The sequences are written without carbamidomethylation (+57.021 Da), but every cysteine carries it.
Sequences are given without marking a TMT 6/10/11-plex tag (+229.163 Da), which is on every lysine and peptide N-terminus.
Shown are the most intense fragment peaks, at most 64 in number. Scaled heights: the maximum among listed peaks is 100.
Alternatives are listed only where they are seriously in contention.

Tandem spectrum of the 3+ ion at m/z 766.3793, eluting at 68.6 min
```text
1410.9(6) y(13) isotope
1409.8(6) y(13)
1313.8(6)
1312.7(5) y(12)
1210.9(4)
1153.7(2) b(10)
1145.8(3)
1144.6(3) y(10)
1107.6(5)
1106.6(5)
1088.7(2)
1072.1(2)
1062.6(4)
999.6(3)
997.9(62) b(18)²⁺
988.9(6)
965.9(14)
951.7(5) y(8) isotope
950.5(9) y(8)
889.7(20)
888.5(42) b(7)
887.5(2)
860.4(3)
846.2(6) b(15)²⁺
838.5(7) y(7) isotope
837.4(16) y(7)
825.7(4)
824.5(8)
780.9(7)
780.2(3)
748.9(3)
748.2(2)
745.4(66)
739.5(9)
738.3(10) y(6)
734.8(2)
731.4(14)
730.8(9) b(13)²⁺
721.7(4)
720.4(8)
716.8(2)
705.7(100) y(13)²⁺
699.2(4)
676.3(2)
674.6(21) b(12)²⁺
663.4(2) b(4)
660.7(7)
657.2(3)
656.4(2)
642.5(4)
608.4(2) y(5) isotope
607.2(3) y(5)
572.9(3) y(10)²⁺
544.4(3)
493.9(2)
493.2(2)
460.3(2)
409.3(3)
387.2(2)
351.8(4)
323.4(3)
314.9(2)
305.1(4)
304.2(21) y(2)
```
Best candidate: ANM[+15.9949]TGPAPPAGHLVMTSDER (prob. 99%)
Modified residues: oxidation on M3; Theoretical neutral mass: 2296.1143 Da; Mass error: +0.8 ppm; Matched intensity: 57%; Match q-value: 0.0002; Protein: Ubiquitinconjugating enzyme subfamily protein (PAPYR_6789, A0ABQ8UK41); Taxon: Paratrimastix pyriformis; Order not shown by the fragments: A1-T4, G5-A7, P9-A10, G11-H12, T16-D18, E19-R20

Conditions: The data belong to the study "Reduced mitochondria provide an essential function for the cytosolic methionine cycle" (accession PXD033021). Derived from Paratrimastix pyriformis. Sample details: material: cells; tmt channels: differential centrifugation subcellular fractions (LOPIT). Digestion: trypsin. Run on Orbitrap Fusion, fragmented with CID. Fragment tolerance: 0.5 m/z.